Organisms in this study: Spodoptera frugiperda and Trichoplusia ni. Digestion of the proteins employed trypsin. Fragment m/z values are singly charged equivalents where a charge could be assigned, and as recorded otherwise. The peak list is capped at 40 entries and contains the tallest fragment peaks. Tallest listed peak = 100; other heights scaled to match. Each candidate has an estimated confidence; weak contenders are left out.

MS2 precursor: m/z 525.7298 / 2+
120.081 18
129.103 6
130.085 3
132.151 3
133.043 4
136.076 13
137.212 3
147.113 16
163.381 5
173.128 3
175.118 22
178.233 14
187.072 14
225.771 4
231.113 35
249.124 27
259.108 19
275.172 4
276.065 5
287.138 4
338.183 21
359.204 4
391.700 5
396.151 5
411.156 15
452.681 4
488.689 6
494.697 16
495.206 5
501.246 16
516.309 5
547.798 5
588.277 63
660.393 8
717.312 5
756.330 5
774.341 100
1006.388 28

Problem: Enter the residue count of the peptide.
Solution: Residues: 8.

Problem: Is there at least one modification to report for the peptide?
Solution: No, none.

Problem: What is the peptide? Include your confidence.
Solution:
1. EFGESYYR [confident, 99%]

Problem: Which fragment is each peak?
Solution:
imm(F) 120.081
imm(Y) 136.076
y1 175.118
int. GE 187.072
a2 249.124
b2-H2O 259.108
y2 338.183
y3 501.246
y4 588.277
y5 717.312
y6-H2O 756.330
y6 774.341

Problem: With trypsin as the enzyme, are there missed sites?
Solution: Count: 0.